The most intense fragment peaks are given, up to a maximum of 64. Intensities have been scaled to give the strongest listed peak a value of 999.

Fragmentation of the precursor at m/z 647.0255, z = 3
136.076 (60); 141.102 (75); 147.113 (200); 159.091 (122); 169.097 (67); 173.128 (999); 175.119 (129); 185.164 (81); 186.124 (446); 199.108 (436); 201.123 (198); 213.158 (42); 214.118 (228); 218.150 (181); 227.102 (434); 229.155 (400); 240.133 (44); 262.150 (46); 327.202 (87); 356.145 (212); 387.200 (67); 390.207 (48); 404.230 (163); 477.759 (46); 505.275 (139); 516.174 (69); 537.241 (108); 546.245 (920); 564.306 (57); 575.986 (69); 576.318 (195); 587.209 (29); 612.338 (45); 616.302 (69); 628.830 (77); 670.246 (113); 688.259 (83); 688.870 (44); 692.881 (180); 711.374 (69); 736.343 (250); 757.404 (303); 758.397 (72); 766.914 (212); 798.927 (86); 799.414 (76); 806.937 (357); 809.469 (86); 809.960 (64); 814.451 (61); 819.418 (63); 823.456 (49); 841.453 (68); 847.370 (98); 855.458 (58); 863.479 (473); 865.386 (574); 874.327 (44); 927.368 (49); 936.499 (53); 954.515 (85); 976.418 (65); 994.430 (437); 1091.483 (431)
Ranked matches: {"NVLVEKEIERLPENTR": "99%"}
Formula: C83H143N25O28
Calculated monoisotopic mass: 1938.0534 Da
Share of listed intensity explained: 25%
Bond coverage: 9 of 15
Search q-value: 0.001
Protein match: Prefoldin subunit 1 (DPMN_032746, A0A9D4M5N2)
Neutral mass: 1938.055 Da
Order not fixed by the main ion series: N1-V2, I8-L11, P12-E13, N14-T15
Labelled peaks: 175.119 y1, 186.124 a2, 214.118 b2, 327.202 b3, 390.207 y3, 564.306 y9^2, 575.986 y14^3, 616.302 y5, 628.830 y10^2, 692.881 y11^2, 711.374 y6-H2O, 757.404 y12^2, 766.914 b13-NH3^2, 806.937 y13^2, 823.456 b14-H2O^2, 863.479 y14^2

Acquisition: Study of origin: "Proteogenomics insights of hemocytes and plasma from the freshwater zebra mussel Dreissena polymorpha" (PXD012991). Sample species: Dreissena polymorpha. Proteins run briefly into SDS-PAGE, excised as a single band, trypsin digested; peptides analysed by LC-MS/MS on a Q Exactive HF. enzyme=trypsin.